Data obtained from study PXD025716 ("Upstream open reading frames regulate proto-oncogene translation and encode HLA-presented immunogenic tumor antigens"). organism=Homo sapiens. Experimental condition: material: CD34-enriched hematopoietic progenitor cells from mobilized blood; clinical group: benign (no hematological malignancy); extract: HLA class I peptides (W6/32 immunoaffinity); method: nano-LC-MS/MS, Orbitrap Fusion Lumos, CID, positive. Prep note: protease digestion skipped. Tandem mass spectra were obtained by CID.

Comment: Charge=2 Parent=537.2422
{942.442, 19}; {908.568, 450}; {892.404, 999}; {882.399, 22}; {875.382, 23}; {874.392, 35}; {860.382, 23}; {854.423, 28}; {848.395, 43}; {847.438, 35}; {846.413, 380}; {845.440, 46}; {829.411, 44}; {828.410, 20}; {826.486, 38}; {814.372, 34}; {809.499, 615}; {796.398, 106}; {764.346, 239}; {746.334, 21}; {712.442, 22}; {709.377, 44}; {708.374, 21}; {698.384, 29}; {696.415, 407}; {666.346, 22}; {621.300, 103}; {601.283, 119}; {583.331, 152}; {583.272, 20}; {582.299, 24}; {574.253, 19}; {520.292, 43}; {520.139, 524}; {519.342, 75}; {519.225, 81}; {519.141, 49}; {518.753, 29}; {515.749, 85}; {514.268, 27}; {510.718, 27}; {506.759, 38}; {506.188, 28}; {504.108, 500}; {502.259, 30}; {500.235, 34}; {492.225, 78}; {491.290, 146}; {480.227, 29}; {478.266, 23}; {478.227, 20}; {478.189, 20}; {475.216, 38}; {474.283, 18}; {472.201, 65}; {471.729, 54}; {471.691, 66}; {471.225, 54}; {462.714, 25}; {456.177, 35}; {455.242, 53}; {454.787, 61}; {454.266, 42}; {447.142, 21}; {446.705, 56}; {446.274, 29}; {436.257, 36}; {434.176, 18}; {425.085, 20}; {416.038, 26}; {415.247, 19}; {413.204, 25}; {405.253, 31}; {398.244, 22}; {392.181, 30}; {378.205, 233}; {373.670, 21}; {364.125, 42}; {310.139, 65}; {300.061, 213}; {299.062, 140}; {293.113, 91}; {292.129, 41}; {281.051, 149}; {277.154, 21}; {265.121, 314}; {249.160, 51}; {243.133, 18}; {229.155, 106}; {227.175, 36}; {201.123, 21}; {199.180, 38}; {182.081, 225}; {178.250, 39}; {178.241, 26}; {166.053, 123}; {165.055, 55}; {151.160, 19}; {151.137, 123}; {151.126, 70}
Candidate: VPDTSTYQY
Confidence in the match: 0.99
Formula: C48H68N10O18 | Share of listed intensity explained: 22% | Bond coverage: 5 of 8 | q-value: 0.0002 | From protein: RNA-binding protein 5 (RBM5, P52756) | Protein's organism: Homo sapiens
Peak labels:
m/z 182.081: y_1
m/z 292.129: y_2-H2O
m/z 293.113: y_2-NH3
m/z 310.139: y_2
m/z 413.204: b_4
m/z 456.177: y_3-NH3
m/z 500.235: b_5
m/z 574.253: y_4
m/z 583.272: b_6-H2O
m/z 601.283: b_6
m/z 746.334: b_7-H2O
m/z 764.346: b_7
m/z 874.392: b_8-H2O
m/z 875.382: b_8-NH3
m/z 892.404: b_8